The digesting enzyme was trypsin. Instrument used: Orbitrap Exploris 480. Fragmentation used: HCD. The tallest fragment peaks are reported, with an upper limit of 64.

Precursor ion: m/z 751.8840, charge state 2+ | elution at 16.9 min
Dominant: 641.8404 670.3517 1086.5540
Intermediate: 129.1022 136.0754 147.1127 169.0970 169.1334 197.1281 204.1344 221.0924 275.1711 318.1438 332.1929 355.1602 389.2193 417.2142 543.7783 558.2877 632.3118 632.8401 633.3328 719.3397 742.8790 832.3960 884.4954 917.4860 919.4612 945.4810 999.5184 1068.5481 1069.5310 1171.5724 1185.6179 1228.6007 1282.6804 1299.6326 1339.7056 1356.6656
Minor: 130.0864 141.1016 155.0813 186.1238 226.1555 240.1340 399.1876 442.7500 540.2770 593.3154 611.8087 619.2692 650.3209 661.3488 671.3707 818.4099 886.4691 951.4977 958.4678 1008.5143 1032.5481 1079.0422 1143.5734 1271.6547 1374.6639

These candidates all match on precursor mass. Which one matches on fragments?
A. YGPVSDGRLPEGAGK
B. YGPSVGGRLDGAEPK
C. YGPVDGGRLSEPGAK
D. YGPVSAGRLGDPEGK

A, which is YGPVSDGRLPEGAGK.

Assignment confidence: 99%
Peak labels: y1-H2O+ = 129.1022, y1-NH3+ = 130.0864, imm Y = 136.0754, y1+ = 147.1127, int. GP = 155.0813, int. PV-CO = 169.1334, y2-H2O+ = 186.1238, int. PV = 197.1281, y2+ = 204.1344, b2+ = 221.0924, y3+ = 275.1711, b3+ = 318.1438, y4+ = 332.1929, int. PEGA = 355.1602, a4+ = 389.2193, int. PVSD = 399.1876, b4+ = 417.2142, y9++ = 442.7500, y6-H2O+ = 540.2770, y11++ = 543.7783, y6+ = 558.2877, y12++ = 593.3154, b6+ = 619.2692, y13-H2O++ = 632.8401, y13-NH3++ = 633.3328, y13++ = 641.8404, b13++ = 650.3209, y14-H2O++ = 661.3488, y14++ = 670.3517, y7+ = 671.3707, precursor-H2O++ = 742.8790, b8+ = 832.3960, y9+ = 884.4954, a9+ = 917.4860, b9+ = 945.4810, y10+ = 999.5184, y11-H2O+ = 1068.5481, y11-NH3+ = 1069.5310, y11+ = 1086.5540, a11+ = 1143.5734, b11+ = 1171.5724, y12+ = 1185.6179, b12+ = 1228.6007, y13+ = 1282.6804, b13+ = 1299.6326, y14+ = 1339.7056, b14+ = 1356.6656